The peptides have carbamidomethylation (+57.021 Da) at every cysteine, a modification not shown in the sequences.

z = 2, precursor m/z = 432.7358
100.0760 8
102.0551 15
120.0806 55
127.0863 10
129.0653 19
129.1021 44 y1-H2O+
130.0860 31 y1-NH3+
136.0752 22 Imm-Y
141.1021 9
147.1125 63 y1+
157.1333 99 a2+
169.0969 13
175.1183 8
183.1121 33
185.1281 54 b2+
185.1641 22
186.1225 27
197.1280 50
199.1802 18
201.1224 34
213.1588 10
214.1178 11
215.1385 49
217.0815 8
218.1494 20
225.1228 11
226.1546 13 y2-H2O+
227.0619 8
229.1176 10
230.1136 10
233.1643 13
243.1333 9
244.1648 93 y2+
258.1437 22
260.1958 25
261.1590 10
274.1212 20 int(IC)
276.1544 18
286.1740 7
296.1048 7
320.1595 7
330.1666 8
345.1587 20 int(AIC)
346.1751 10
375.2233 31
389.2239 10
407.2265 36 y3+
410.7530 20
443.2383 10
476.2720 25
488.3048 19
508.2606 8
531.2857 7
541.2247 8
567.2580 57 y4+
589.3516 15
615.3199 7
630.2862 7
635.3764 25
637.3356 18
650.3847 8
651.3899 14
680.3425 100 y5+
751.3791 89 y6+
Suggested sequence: LAICYPK - 99%
Chemical formula: C40H65N9O10S
Error: -0.5 ppm
Matched intensity: 47%
Bonds covered: 6 of 6
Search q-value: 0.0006
Residues the ladder does not order: none

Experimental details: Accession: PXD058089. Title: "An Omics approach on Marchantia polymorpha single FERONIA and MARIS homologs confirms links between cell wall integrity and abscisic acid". Material from Marchantia polymorpha was analysed. Recorded for this sample: run type: fraction series; material: thallus with rhizoids; pooled conditions: Tak-1, Tak-2, Mpfer-1, Mpmri-1; extract: strong cation exchange fractionation; fraction: SCX fraction 5. Proteins were subjected to digestion with trypsin. Fragmentation was carried out by HCD, with Q Exactive Plus as the instrument.